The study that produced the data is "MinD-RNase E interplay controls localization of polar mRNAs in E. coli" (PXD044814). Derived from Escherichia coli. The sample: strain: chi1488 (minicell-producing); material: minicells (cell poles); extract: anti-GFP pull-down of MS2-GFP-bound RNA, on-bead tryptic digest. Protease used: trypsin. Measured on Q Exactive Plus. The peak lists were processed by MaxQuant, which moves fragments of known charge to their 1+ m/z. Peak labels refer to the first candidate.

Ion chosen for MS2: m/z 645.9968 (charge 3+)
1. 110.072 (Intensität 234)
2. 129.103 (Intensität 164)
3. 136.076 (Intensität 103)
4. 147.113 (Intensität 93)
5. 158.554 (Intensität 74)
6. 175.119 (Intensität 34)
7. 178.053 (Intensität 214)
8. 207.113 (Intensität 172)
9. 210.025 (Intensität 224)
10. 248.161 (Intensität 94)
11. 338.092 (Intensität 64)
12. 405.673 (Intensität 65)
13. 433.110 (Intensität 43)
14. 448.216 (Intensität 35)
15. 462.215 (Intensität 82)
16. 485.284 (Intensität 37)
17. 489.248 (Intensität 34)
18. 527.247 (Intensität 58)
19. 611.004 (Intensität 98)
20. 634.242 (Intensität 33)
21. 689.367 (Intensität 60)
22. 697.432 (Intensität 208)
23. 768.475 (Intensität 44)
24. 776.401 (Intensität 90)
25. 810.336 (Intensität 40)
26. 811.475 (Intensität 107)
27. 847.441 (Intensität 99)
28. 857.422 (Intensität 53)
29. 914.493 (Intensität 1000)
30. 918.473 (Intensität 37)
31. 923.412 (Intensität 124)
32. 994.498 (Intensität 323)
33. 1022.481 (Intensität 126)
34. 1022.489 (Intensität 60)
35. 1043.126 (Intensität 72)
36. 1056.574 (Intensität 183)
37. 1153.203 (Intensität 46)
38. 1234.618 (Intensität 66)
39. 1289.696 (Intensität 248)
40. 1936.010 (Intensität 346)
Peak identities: 147.113 (y1 +K); 914.493 (y8); 338.092 (b3 +C(pyrocam)GH); 810.336 (b8); 405.673 (b8++); 462.215 (b9++ +L); 1022.489 (b10 +V); 129.103 (y1-H2O); 994.498 (a10); 527.247 (int. PTQEA); 110.072 (imm(H))
Proposed peptides:
  C(pyrocam)GHMGGKVLVPTQEAIQK, 0.40
  another sequence or form, 0.60